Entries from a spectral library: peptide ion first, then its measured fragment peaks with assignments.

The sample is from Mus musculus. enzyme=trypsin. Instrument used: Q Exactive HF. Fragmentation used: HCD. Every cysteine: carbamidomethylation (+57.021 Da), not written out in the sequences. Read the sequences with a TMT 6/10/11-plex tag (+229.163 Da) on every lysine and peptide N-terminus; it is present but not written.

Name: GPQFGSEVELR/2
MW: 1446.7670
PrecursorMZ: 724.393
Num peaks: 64
120.08 14 Imm-F
134.99 13
136.08 11
156.11 5
157.11 3 y1-H2O
158.09 19 y1-NH3
173.15 3
175.12 74 y1
175.16 3
176.16 4
178.05 4
183.11 4
186.15 6
188.16 16
210.03 3
215.14 4
217.08 4 SE internal
226.12 15 PQ internal
229.12 4 EV internal
230.17 100 cleaved tag
230.18 5
243.15 4
246.17 4
247.20 3
248.18 82
248.19 3
259.20 13 a1
271.18 14 y2-NH3
273.21 3
287.19 24 b1
288.20 69 y2
301.43 39
345.20 3
350.19 4
376.28 6
382.17 10
401.27 4
413.18 3
417.25 3 y3
472.81 4
484.31 4 a3
512.30 22 b3
516.32 17 y4
555.86 3
622.21 3
631.38 14 a4
659.37 15 b4
706.22 4
716.39 5 b5
789.41 5 y7
803.42 11 b6
904.47 10 a7
932.47 25 b7
936.48 6 y8
1003.54 4 a8
1031.53 10 b8
1132.58 3 a9
1160.58 11 b9
1161.59 16 y10
1218.61 5
1289.65 9
1290.64 11
1291.65 20
1292.66 24
Estimated confidence: 0.99

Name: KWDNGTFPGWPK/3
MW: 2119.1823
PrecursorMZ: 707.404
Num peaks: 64
120.08 16 Imm-F
125.43 2
132.08 2
155.08 8 PG internal
158.09 2
159.09 44 Imm-W
173.15 6
175.12 10
175.16 2
176.16 5
186.15 2
188.16 2
229.13 2
230.17 65 cleaved tag
230.18 5
247.20 2
248.18 13
248.19 2
271.18 2
273.21 2
301.42 13
301.43 3
313.17 5
315.20 6
317.20 6
319.21 2
341.16 7 PGW internal
376.28 24 y1
386.26 2
396.26 2
432.31 2
444.77 10 b3++
445.27 12
472.33 2
473.33 100 y2
501.80 2 b4++
502.29 3
516.81 2
530.30 3 b5++
530.80 9
558.32 2
559.31 3
566.83 6
567.33 12
571.82 5 b6-H2O++
580.83 5 b6++
587.43 7 b1
640.36 2
640.87 3
654.86 3
659.41 5 y3
701.39 2 precursor-H2O+++
716.43 9 y4
725.45 2
813.48 10 y5
888.54 4 b3
889.54 5
978.54 2
986.51 2
1116.62 2
1117.63 2
1132.65 5
1280.72 3
1943.79 2
Estimated confidence: 0.99